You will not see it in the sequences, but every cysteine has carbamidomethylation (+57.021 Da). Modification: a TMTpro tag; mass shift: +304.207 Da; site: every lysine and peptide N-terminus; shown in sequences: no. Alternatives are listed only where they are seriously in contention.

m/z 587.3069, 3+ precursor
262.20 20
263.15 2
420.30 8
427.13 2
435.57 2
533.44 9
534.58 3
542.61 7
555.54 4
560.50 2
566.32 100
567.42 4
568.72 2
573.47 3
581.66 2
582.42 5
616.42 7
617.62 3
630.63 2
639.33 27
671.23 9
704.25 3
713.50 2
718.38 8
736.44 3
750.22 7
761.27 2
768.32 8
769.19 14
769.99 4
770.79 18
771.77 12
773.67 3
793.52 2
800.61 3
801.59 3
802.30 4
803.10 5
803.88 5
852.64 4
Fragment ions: 262.20 (y2) | 420.30 (b1) | 533.44 (b2) | 534.58 (b2 iso1) | 616.42 (y5) | 630.63 (b3) | 671.23 (y11++) | 793.52 (b11++)
Leading candidate: DLPM[Oxidation]NPRPQESR
Confidence: very strong
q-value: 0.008; Protein: Serine/threonine-protein kinase MRCK alpha (Cdc42bpa, Q3UU96); Organism: Mus musculus; Neutral mass: 1758.899 Da; Residues the ladder does not order: M4-R7, P8-E10

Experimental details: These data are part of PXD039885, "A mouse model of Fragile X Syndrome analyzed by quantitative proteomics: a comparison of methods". Sample origin: Mus musculus. Sample details: material: cerebellum; tmt mix: wild type and Fmr1 knockout. Digestion enzyme: trypsin. Setup: Orbitrap Eclipse, HCD. Fragment m/z values are accurate only to about 0.5.